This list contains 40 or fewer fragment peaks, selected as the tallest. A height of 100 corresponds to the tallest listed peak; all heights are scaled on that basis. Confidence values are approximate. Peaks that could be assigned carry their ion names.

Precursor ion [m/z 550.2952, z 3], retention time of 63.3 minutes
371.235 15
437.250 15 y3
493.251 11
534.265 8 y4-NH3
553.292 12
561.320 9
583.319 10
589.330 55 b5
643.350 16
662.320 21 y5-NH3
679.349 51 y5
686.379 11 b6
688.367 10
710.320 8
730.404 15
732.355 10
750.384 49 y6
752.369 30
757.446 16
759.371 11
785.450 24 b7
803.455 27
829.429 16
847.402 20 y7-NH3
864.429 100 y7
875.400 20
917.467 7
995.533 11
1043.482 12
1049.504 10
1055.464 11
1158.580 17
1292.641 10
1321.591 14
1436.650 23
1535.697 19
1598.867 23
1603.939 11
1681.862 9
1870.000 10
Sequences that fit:
- AFKELPVNAQNYVR - 99%
Modified residues: none
Precursor error: -5.8 ppm
Intensity explained: 46%
Backbone bonds with an ion: 6 of 13
From protein: Adenylosuccinate synthetase isozyme 2 (ADSS2, P30520)
Position in protein: 417-430
Organism: Homo sapiens

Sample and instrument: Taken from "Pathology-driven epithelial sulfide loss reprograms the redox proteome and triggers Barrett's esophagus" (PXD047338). The sample derives from Homo sapiens. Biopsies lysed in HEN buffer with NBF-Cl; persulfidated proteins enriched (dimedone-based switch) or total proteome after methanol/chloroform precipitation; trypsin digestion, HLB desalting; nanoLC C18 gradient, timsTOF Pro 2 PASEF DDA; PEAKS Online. Experimental condition: material: esophageal biopsy. Proteolytic enzyme: trypsin. The data come from timsTOF Pro 2.